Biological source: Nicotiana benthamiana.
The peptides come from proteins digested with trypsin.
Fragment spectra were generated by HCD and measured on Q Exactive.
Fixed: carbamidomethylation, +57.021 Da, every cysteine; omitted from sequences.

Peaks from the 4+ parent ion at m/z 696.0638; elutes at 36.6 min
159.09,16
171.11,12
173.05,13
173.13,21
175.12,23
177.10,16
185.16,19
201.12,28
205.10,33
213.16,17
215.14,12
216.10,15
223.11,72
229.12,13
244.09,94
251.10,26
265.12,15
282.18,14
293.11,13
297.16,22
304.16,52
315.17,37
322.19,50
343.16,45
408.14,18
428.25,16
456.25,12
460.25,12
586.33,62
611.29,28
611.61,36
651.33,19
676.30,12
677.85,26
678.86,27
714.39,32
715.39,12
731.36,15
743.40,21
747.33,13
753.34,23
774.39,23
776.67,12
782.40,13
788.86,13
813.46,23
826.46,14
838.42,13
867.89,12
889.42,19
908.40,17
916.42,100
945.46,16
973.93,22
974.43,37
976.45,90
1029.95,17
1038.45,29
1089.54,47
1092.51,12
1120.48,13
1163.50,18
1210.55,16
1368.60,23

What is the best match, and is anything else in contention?
GDAVLSYEDPSAAHSAGGFFNNHDFR
Est. probability: 0.99

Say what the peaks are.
{"b2": 173.05, "y1": 175.12, "a3": 216.10, "b3": 244.09, "a4": 315.17, "y2": 322.19, "b4": 343.16, "internal-YED": 408.14, "a5": 428.25, "b5": 456.25, "y17³⁺": 611.29, "y17³⁺+i": 611.61, "y12-NH3²⁺": 676.30, "y13²⁺": 753.34, "y14²⁺": 788.86, "y16²⁺": 867.89, "y17²⁺": 916.42, "y18²⁺": 973.93, "y18²⁺+i": 974.43, "y19-NH3²⁺": 1029.95, "y19²⁺": 1038.45, "y21²⁺": 1163.50, "y10": 1210.55, "y12": 1368.60}

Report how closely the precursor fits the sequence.
Calc. m/z 696.0627, error +1.6 ppm.

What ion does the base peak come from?
m/z 916.42 is identified as y17²⁺, representing the last 17 residues (PSAAHSAGGFFNNHDFR), charge 2+.